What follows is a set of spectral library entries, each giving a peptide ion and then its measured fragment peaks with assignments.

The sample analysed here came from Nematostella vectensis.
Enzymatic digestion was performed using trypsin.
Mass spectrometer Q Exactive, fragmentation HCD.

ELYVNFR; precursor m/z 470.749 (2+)
(72.082, 2026) [imm V]
(72.085, 113)
(73.384, 424)
(73.388, 571)
(84.045, 482) [imm E-18]
(86.097, 2060) [imm L/I]
(97.934, 198)
(102.055, 455) [a1]
(120.081, 215) [imm F]
(129.066, 278)
(136.076, 9999) [imm Y]
(136.084, 155)
(141.066, 143)
(175.119, 969) [y1]
(197.128, 2383)
(214.117, 119) [VN internal]
(215.139, 4492) [a2]
(225.123, 624) [b2-18]
(234.123, 236)
(235.144, 1643) [YV-28 internal]
(243.134, 972) [b2]
(249.160, 120)
(263.140, 453) [YV internal]
(305.160, 304) [y2-17]
(322.187, 862) [y2]
(349.685, 309) [y5(2+)]
(360.190, 305)
(388.187, 556) [b3-18]
(419.202, 549) [y3-17]
(436.230, 4768) [y3]
(436.291, 122)
(447.197, 256)
(518.271, 111) [y4-17]
(535.299, 3896) [y4]
(698.239, 121)
(698.361, 3098) [y5]
(700.354, 106)
Confidence in the match: 99%

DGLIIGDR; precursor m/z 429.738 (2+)
(69.070, 106)
(70.066, 795)
(72.081, 701)
(84.045, 754)
(84.081, 182)
(86.093, 111)
(86.097, 8539) [imm L/I]
(87.056, 684)
(91.058, 351)
(97.934, 563)
(98.984, 433)
(102.055, 2580)
(102.062, 161)
(110.072, 108)
(112.087, 117) [imm R-17]
(115.050, 1180)
(115.087, 594)
(120.081, 624)
(129.102, 1122)
(130.087, 134)
(143.082, 555)
(145.061, 3459) [a2]
(147.113, 106)
(149.045, 124)
(157.097, 115)
(157.134, 341)
(158.092, 519) [y1-17]
(159.092, 122)
(167.056, 150)
(173.056, 9999) [b2]
(175.119, 3469) [y1]
(185.129, 162)
(186.087, 1686)
(197.128, 173)
(199.180, 1138) [LI-28 internal]
(208.953, 214)
(215.139, 472)
(227.175, 426) [LI internal]
(241.119, 110)
(243.134, 172)
(244.166, 121)
(253.205, 107)
(257.125, 841)
(258.145, 482) [a3]
(286.140, 4863) [b3]
(286.172, 139)
(290.146, 127) [y2]
(310.214, 117)
(330.142, 657) [y3-17]
(338.203, 119)
(347.167, 3891) [y3]
(359.029, 1059)
(359.240, 419)
(371.228, 200) [a4]
(399.222, 688) [b4]
(443.222, 356) [y4-17]
(460.252, 6664) [y4]
(460.318, 168)
(488.283, 986)
(513.823, 195)
(573.336, 2910) [y5]
(601.364, 515)
(672.404, 347)
(686.420, 1385) [y6]
Confidence in the match: 99%

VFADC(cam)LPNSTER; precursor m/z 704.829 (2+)
(97.931, 900)
(97.938, 682)
(101.071, 754)
(110.072, 4894)
(119.081, 577)
(120.081, 9816) [imm F]
(129.102, 4918)
(133.043, 1817) [imm C(cam)]
(136.076, 2527)
(169.097, 647)
(175.119, 2481) [y1]
(186.123, 5023)
(213.159, 843)
(219.149, 9999) [a2]
(230.114, 939)
(240.171, 672)
(246.127, 754)
(247.144, 6779) [b2]
(254.237, 700)
(255.145, 900)
(256.094, 583)
(267.182, 3395)
(270.145, 1595)
(272.172, 701)
(276.065, 585)
(285.192, 3813)
(310.139, 790)
(334.140, 763) [FAD internal]
(347.101, 1429) [ADC(cam) internal]
(359.204, 733)
(370.282, 694)
(384.262, 649)
(398.276, 1624)
(446.234, 3152)
(497.345, 919)
(504.248, 661)
(506.263, 911)
(580.283, 1407)
(604.309, 2639)
(606.282, 649) [y5]
(609.301, 1959)
(610.303, 2474)
(624.272, 586)
(671.300, 643)
(723.338, 913)
(743.344, 3129)
(756.365, 812)
(770.362, 1513)
(771.368, 1613)
(814.385, 5440)
(816.418, 1888) [y7]
(828.445, 652)
(869.435, 1692)
(870.431, 1929)
(913.452, 8467)
(935.495, 680)
(976.447, 3310) [y8]
(1006.487, 580)
(1007.486, 1466)
(1012.520, 7409)
(1091.475, 4223) [y9]
(1125.610, 5413)
(1162.512, 5718) [y10]
(1224.667, 1593)
Confidence in the match: 99%

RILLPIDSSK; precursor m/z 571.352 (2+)
(84.045, 1232)
(84.081, 5081) [imm K-17]
(86.097, 8187) [imm L/I]
(98.061, 429)
(101.072, 1703)
(102.055, 792)
(105.066, 1153)
(110.072, 1759)
(120.081, 3584)
(129.102, 9310) [y1-18]
(130.086, 3791) [y1-17]
(131.082, 471)
(136.076, 3962)
(147.113, 8365) [y1]
(157.097, 518)
(157.109, 1101)
(175.119, 1888)
(183.148, 443) [LP-28 internal]
(185.165, 1952)
(187.144, 9999)
(199.108, 871)
(199.180, 1318)
(211.144, 469) [LP internal]
(213.159, 1187)
(215.139, 3445)
(216.098, 1398)
(216.133, 1900) [y2-18]
(221.128, 4330)
(234.145, 5402) [y2]
(249.124, 941)
(272.161, 1220)
(297.210, 2180) [b5(2+)]
(321.177, 8946) [y3]
(326.171, 1915) [PID internal]
(338.185, 704)
(383.277, 913) [b3]
(408.721, 975)
(436.204, 3187) [y4]
(457.718, 828)
(468.368, 1533) [a4]
(488.295, 1125)
(496.361, 7892) [b4]
(553.343, 455)
(553.836, 436)
(562.345, 4202) [p-18(2+)]
(606.288, 456)
(646.342, 3369) [y6]
(678.507, 1550) [a6]
(706.498, 2538) [b6]
(769.326, 927)
(770.332, 1948)
(800.920, 450)
(821.523, 9348) [b7]
(851.918, 1063)
(890.545, 478) [b8-18]
(908.549, 1307) [b8]
(925.422, 942)
(926.419, 4810)
(928.410, 804)
(967.594, 1076) [a9]
(977.567, 471)
(995.585, 2599) [b9]
(1013.595, 521)
(1068.608, 465)
Confidence in the match: 99%